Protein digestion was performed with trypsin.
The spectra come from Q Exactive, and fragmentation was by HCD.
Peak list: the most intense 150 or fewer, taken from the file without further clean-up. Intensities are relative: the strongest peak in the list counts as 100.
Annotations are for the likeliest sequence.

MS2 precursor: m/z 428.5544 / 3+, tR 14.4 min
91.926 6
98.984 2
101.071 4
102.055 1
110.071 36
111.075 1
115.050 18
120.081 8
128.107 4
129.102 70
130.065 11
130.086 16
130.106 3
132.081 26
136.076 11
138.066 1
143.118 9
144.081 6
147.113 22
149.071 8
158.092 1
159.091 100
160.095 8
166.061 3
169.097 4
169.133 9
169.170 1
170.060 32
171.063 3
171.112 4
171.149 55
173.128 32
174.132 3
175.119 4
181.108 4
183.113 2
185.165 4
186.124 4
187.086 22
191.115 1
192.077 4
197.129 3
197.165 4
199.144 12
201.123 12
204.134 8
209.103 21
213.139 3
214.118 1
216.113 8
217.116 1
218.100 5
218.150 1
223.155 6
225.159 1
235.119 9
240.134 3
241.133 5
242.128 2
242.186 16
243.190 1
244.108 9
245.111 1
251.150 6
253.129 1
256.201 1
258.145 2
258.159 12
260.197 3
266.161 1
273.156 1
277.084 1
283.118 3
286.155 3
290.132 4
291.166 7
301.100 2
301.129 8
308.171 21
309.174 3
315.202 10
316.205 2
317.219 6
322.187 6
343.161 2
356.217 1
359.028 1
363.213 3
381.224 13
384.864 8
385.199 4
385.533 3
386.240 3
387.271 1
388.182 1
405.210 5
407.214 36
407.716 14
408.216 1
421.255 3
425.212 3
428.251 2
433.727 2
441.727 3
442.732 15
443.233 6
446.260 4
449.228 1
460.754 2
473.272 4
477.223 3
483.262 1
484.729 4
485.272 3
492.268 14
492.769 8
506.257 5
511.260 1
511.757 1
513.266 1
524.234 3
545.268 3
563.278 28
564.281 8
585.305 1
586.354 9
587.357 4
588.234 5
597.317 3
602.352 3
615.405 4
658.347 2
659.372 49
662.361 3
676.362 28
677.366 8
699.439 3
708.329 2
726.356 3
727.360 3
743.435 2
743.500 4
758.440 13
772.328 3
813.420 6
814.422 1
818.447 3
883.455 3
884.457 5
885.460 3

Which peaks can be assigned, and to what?
y1 147.113 | y2 204.134 | y3 291.166 | y4 405.210 | y5 506.257 | y6 563.278 | y7 676.362 | y8 813.420 | y8^2+ 407.214 | y9 884.457 | y9^2+ 442.732 | y10^2+ 492.268 | y11^2+ 585.305 | b2 115.050 | b3 301.129 | y1-H2O 129.102 | y1-NH3 130.086 | y2-H2O 186.124 | y3-H2O 273.156 | y4-NH3 388.182 | y6-H2O 545.268 | y7-H2O 658.347 | y9-H2O^2+ 433.727 | y10-H2O^2+ 483.262 | b3-H2O 283.118 | VAH internal 308.171 | AHL internal 322.187 | VAHL internal 421.255 | imm(H) 110.071 | imm(W) 159.091 | imm(H) iso1 111.075 | y1-H2O iso1 130.106 | imm(W) iso1 160.095 | VAH internal iso1 309.174 | y8^2+ iso1 407.716 | y8^2+ iso2 408.216 | y9^2+ iso1 443.233 | y10^2+ iso1 492.769 | y6 iso1 564.281 | y7 iso1 677.366 | y8 iso1 814.422 | y9 iso1 885.460

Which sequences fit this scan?
GGWVAHLGTNSGK
Chance of being right: 0.99
Runners-up: none

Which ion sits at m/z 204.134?
The peak at m/z 204.134 is assigned to y2, which represents the last 2 residues (GK), charge 1+.

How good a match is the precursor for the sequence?
The deviation from the calculated m/z of 428.5546 is -0.4 ppm.